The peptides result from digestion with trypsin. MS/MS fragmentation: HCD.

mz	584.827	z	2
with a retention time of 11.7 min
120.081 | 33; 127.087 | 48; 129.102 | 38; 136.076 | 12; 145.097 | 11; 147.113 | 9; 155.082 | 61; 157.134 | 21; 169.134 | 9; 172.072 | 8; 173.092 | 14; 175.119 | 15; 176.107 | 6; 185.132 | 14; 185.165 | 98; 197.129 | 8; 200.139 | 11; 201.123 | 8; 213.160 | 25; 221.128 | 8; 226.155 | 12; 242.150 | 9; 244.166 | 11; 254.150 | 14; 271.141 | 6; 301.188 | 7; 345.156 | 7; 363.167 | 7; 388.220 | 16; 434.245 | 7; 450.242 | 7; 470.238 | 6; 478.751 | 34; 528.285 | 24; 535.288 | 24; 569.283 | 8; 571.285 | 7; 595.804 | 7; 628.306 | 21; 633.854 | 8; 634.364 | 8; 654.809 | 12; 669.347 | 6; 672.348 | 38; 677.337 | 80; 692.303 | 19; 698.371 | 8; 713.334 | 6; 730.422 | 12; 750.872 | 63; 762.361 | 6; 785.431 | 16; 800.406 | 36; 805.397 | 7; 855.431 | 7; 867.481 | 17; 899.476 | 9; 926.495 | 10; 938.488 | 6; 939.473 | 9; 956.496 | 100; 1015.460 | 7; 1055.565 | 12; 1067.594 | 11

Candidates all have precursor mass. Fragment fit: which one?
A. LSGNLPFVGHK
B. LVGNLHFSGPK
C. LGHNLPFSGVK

Answer B: LVGNLHFSGPK.

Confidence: 99%
Ion assignments: y1 at 147.113 | y2 at 244.166 | y3 at 301.188 | y4 at 388.220 | y5 at 535.288 | y6 at 672.348 | y7 at 785.431 | y8 at 899.476 | y8++ at 450.242 | y9 at 956.496 | y9++ at 478.751 | y10 at 1055.565 | y10++ at 528.285 | b2 at 213.160 | b6 at 634.364 | y1-H2O at 129.102 | y2-H2O at 226.155 | y9-H2O at 938.488 | y9-NH3 at 939.473 | y9-NH3++ at 470.238 | a2 at 185.165 | int(GP-CO) at 127.087 | int(GP) at 155.082 | int(GN) at 172.072 | int(VGN) at 271.141 | immonium F at 120.081